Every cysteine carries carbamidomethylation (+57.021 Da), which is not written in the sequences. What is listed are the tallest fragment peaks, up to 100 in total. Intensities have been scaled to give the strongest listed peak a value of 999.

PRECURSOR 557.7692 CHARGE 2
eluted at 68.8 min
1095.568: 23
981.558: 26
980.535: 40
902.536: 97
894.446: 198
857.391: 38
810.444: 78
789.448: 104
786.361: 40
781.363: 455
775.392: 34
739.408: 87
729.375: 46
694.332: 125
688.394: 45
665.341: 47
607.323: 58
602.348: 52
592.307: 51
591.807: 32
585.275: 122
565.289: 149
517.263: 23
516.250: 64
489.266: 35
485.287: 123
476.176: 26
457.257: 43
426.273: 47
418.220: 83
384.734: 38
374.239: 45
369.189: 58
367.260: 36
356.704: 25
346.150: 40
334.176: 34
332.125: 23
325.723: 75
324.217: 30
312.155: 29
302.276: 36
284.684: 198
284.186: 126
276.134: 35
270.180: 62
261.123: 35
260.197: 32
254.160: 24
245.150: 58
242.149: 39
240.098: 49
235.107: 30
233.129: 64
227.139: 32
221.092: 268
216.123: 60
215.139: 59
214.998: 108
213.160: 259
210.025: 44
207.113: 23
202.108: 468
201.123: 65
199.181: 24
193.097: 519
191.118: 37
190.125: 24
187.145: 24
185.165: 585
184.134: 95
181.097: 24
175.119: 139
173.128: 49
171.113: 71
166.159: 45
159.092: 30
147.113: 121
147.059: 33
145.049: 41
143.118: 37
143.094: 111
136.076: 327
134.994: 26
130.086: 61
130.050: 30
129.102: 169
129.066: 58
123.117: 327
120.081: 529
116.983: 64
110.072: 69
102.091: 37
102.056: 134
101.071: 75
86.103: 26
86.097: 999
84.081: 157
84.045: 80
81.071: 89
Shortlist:
- GYLSEFGWR (very high)
PTMs: none
Monoisotopic mass: 1113.5243 Da
Share of listed intensity explained: 40%
Bonds covered: 6 of 8
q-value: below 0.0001
Taxon: Ectocarpus siliculosus
Stretches of unproven order: G1-Y2, G7-W8
Matched peaks:
- 84.05: immonium E-H2O
- 86.10: immonium L/I
- 102.06: immonium E
- 120.08: immonium F
- 136.08: immonium Y
- 159.09: immonium W
- 175.12: y1
- 193.10: a2
- 221.09: b2
- 334.18: b3
- 418.22: y3
- 565.29: y4
- 694.33: y5
- 781.36: y6
- 894.45: y7

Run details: The material is from Ectocarpus siliculosus. Proteins were digested with trypsin. Instrument and fragmentation method: Q Exactive HF-X, HCD.